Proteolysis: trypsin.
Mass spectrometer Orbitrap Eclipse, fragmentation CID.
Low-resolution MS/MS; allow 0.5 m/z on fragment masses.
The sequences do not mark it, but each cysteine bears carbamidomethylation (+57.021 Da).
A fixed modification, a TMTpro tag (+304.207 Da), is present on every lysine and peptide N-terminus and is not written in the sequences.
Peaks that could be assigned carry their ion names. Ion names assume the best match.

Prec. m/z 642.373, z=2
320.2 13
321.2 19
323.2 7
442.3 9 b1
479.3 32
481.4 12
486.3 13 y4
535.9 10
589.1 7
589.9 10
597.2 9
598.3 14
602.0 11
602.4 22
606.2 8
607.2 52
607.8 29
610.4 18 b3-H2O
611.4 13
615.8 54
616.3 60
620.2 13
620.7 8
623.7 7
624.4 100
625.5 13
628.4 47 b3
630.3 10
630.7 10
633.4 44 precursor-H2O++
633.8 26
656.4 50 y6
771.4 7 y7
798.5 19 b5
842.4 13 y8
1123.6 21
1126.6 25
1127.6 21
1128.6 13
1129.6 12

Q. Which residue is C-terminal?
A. That is arginine (R).

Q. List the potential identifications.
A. HADAVPLTR
Confidence in the match: 0.99

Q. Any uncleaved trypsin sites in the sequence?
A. No missed sites.

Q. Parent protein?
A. Immediate-early protein 2 (KY5_6400c, A0A291QIN1), residues 27 to 35.

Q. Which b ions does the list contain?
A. b1, b3 and b5.